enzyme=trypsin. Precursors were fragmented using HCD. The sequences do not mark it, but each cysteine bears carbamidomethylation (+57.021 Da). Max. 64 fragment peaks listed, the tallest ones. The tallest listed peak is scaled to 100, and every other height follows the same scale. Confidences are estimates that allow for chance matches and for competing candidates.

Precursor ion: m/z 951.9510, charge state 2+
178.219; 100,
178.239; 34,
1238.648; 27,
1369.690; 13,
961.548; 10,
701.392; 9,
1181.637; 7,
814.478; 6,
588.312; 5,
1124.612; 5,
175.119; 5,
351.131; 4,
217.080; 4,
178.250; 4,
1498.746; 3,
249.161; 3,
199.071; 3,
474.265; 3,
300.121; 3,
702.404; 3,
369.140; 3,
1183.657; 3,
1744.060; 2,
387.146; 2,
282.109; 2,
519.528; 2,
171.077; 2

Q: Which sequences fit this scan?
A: ESTSEMGGYFILNGIER
Probability correct: 99%

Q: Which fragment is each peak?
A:
| m/z | ion |
|---|---|
| 175.119 | y1 |
| 474.265 | y4 |
| 588.312 | y5 |
| 701.392 | y6 |
| 814.478 | y7 |
| 961.548 | y8 |
| 1124.612 | y9 |
| 1181.637 | y10 |
| 1238.648 | y11 |
| 1369.690 | y12 |
| 1498.746 | y13 |
| 217.080 | b2 |
| 199.071 | b2-H2O |
| 300.121 | b3-H2O |
| 387.146 | b4-H2O |